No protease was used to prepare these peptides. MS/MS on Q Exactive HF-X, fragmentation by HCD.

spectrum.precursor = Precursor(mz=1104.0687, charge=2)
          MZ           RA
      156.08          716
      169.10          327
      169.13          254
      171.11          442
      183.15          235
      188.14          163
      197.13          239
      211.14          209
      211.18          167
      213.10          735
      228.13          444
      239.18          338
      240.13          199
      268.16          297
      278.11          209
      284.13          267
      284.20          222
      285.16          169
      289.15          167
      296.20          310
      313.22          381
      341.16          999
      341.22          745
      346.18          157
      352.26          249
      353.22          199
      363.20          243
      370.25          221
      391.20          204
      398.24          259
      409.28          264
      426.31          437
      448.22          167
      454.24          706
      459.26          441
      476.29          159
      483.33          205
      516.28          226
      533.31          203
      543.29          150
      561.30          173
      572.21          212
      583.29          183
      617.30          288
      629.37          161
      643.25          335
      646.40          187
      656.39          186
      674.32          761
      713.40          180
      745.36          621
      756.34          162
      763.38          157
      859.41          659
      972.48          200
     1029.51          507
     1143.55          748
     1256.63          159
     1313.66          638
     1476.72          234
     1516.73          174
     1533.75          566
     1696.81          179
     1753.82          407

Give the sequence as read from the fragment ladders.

The precursor ion at m/z 1104.0687 carries charge 2+, so its neutral mass is 2206.123 Da.

The y series goes from the C-terminus, and its starting value is water plus a proton (19.018):
y1 156.08: +137.06 = H
y2 213.10: +57.02 = G
y3 284.13: +71.03 = A
y4 341.16: +57.03 = G
y5 454.24: +113.08 = L/I
y6 617.30: +163.06 = Y
y7 674.32: +57.02 = G
y8 745.36: +71.04 = A
y9 859.41: +114.05 = N
y10 972.48: +113.07 = L/I
y11 1029.51: +57.03 = G
y12 1143.55: +114.04 = N
y13 1256.63: +113.08 = L/I
y14 1313.66: +57.03 = G
y15 1476.72: +163.06 = Y
y16 1533.75: +57.03 = G
y17 1696.81: +163.06 = Y
y18 1753.82: +57.01 = G
What is left from the last y ion to MH+: 453.31 = an unread stretch

b series (read from the N-terminus; start 1.007, a proton):
b2 171.11: +170.10 = a gap that may be A + V, or G + L/I (this step gives no order)
b3 284.20: +113.09 = L/I
b4 341.22: +57.02 = G

The complement of y 1753.82 lies 113.10 from b 341.22: L/I

Partial sequence: <gap 170.10>LGLGYGYGLNGLNAGYLGAGH. Leu and Ile weigh the same, so both are written L.

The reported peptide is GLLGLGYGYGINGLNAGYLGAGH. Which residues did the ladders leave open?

GL weighs 170.106, for the gap of 170.10.
The whole peptide comes to 2206.117 Da, against 2206.123 measured.

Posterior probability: 99%
Marked peaks:
m/z 156.08: y1 +H
m/z 213.10: y2 +G
m/z 284.13: y3 +A
m/z 341.16: y4 +G
m/z 454.24: y5 +L
m/z 617.30: y6 +Y
m/z 674.32: y7 +G
m/z 745.36: y8 +A
m/z 859.41: y9 +N
m/z 972.48: y10 +L
m/z 1029.51: y11 +G
m/z 1143.55: y12 +N
m/z 1256.63: y13 +I
m/z 1313.66: y14 +G
m/z 1476.72: y15 +Y
m/z 1533.75: y16 +G
m/z 1696.81: y17 +Y
m/z 1753.82: y18 +G
m/z 171.11: b2 +GL
m/z 284.20: b3 +L
m/z 341.22: b4 +G
m/z 1516.73: y16-NH3
m/z 713.40: b8-H2O
m/z 313.22: a4
m/z 228.13: IN internal
m/z 278.11: GYG internal
m/z 285.16: GIN internal
m/z 391.20: GLGY internal
m/z 398.24: INGL internal
m/z 448.22: YGIN internal